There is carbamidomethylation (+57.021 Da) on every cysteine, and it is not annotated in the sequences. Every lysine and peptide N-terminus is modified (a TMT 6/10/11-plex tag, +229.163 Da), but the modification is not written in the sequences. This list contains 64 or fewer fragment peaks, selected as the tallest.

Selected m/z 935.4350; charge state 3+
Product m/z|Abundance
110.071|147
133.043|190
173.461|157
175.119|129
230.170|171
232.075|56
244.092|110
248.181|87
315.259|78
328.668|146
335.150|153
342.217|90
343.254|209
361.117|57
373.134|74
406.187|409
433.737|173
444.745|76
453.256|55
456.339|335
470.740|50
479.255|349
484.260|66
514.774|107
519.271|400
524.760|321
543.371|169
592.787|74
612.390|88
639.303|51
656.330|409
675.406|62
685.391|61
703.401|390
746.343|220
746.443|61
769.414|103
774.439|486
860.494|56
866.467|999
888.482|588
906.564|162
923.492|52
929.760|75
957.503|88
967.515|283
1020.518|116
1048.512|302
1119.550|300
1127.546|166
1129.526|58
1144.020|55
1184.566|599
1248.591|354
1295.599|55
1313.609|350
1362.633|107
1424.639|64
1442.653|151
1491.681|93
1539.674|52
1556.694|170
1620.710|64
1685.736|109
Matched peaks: imm. H = 110.071, imm. C(cam) = 133.043, y1 = 175.119, cleaved tag = 230.170, int. CA = 232.075, int. EN = 244.092, a1 = 315.259, y5++ = 328.668, y2 = 335.150, b1 = 343.254, int. CAE = 361.117, int. ENE = 373.134, y3 = 406.187, y7++ = 433.737, b2 = 456.339, y8++ = 484.260, y4 = 519.271, b3 = 543.371, y10++ = 592.787, y5-NH3 = 639.303, y5 = 656.330, a4 = 675.406, b4-H2O = 685.391, b4 = 703.401, a5 = 746.443, y6 = 769.414, b5 = 774.439, y7 = 866.467, b6 = 888.482, prec-NH3+++ = 929.760, y8 = 967.515, a7 = 1020.518, b7 = 1048.512, b8 = 1119.550, y9 = 1127.546, y10 = 1184.566, b9 = 1248.591, y11-H2O = 1295.599, y11 = 1313.609, b10 = 1362.633, y12-H2O = 1424.639, y12 = 1442.653, b11 = 1491.681, y13-NH3 = 1539.674, y13 = 1556.694, b12 = 1620.710, y14 = 1685.736
Assignment: IISCANCAENEEGCTPLHLACR (confidence 99%)
PTMs: only the fixed ones
Elemental formula: C110[13C]4H187N34[15N]O39S4
Error: +4.2 ppm
Protein: 85/88 kDa calcium-independent phospholipase A2 (PLA2G6, O60733)
Observed mass: 2803.283 Da
Order not shown by the fragments: none

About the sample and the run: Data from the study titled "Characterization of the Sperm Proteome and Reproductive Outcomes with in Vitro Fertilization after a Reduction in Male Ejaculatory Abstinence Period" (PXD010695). The sample was obtained from Homo sapiens. Sample details: material: sperm from semen; clinical group: normal. Protease: trypsin. Data were collected with HCD fragmentation on Orbitrap Fusion.